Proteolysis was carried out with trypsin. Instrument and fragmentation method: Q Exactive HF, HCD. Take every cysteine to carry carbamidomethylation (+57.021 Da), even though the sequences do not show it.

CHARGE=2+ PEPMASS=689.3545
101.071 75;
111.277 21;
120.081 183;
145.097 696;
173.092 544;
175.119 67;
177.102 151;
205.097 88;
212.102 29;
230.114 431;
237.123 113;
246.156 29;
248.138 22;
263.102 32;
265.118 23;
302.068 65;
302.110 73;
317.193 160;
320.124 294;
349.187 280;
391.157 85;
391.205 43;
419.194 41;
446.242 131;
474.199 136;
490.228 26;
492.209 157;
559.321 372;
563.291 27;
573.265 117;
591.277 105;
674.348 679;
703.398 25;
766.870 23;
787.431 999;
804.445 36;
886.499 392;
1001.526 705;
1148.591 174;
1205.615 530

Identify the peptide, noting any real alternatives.
TAGFDVIDLEAAR (confident, 99%)

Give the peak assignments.
175.12 [y(1)] | 246.16 [y(2)] | 317.19 [y(3)] | 559.32 [y(5)] | 674.35 [y(6)] | 787.43 [y(7)] | 886.50 [y(8)] | 1001.53 [y(9)] | 1148.59 [y(10)] | 1205.62 [y(11)] | 173.09 [b(2)] | 230.11 [b(3)] | 492.21 [b(5)] | 591.28 [b(6)] | 212.10 [b(3)-H2O] | 474.20 [b(5)-H2O] | 573.27 [b(6)-H2O] | 145.10 [a(2)] | 177.10 [GF-CO internal] | 205.10 [GF internal] | 263.10 [FD internal] | 320.12 [GFD internal] | 419.19 [GFDV internal] | 120.08 [imm. F]

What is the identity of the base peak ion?
The identity of the m/z 787.431 peak is y(7): the last 7 residues (IDLEAAR), charge 1+.

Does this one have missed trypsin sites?
It has none.

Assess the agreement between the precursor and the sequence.
The calculated value is m/z 689.3541, and the resulting error is +0.6 ppm.

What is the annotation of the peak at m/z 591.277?
The signal at m/z 591.277 corresponds to b(6), namely the first 6 residues (TAGFDV), charge 1+.